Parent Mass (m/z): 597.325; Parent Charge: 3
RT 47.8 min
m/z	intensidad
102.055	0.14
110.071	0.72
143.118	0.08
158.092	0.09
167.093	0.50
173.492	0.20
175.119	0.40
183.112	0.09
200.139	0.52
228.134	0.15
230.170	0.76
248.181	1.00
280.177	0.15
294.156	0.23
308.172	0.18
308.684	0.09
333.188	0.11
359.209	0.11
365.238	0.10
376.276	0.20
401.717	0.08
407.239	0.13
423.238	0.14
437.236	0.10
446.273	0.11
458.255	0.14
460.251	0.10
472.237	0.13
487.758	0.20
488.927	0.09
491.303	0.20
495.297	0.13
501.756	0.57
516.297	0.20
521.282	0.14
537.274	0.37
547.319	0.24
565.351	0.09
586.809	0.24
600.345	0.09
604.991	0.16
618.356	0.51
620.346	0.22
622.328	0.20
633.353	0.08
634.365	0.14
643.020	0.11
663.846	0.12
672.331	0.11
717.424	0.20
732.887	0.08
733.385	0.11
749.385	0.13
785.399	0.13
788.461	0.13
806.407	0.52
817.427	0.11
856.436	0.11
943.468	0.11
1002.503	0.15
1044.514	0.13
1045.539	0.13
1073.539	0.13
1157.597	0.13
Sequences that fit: {"[TMT6plex]-RTEEGAEAVATLASR": 0.99}
Mods: a TMT 6/10/11-plex tag on the N-terminus | Formula: C71[13C]4H129N22[15N]O27 | Backbone bonds with an ion: 10 of 14 | Neutral mass: 1788.953 Da | Residues the ladder does not order: R1-E3, E4-G5, A13-S14
Peak annotations: imm(E) (102.06); y1-NH3 (158.09); y1 (175.12); tag ion (230.17); b3²⁺ (308.68); y3 (333.19); b5²⁺ (401.72); b6²⁺ (437.24); y4 (446.27); b7²⁺ (501.76); b8²⁺ (537.27); y5 (547.32); b9²⁺ (586.81); y6-H2O (600.35); y6 (618.36); b10²⁺ (622.33); b11-H2O²⁺ (663.85); y7 (717.42); b5-NH3 (785.40); y8 (788.46); b6-NH3 (856.44); b7 (1002.50); b8 (1073.54)

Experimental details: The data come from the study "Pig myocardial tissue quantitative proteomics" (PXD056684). Organism of origin: Sus scrofa domesticus. The sample: strain: Large White; material: myocardial tissue. The digestion used trypsin. Fragmentation by HCD; spectra measured on Orbitrap Fusion.